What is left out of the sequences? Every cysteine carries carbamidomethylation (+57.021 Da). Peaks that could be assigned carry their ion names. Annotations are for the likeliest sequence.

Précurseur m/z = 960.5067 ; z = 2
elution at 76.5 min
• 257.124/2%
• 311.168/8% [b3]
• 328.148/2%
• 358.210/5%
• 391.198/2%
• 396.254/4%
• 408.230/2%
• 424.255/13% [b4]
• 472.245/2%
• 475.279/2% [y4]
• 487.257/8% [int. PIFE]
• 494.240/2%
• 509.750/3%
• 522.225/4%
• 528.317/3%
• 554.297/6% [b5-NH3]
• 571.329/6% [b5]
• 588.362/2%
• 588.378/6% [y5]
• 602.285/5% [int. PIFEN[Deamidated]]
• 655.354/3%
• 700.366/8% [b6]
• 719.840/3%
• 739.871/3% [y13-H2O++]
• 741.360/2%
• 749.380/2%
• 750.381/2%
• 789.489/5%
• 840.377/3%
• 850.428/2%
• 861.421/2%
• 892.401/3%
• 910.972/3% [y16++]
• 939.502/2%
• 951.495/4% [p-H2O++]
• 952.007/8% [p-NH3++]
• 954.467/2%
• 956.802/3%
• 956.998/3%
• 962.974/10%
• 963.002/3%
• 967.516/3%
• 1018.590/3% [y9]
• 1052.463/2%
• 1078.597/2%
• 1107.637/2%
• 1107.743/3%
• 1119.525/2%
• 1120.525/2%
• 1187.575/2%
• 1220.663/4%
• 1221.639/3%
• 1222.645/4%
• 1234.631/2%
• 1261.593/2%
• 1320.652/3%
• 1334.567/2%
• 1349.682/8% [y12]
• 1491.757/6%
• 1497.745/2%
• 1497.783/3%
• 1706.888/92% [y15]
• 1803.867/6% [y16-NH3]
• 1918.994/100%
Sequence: VNPIFEN[Deamidated]STESILNTIK
Reliability: 0.90
Not ruled out: -
Precursor mass error: +5.2 ppm | Species: Flavobacterium johnsoniae | Observed mass: 1918.999 Da | Order not shown by the fragments: N7-S8, T9-I12, N14-K17

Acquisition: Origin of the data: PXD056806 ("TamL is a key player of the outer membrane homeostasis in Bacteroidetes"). Sample origin: Flavobacterium johnsoniae. Sample conditions: medium: CYE medium. The digest was prepared with trypsin. The mass spectrometer was timsTOF Pro.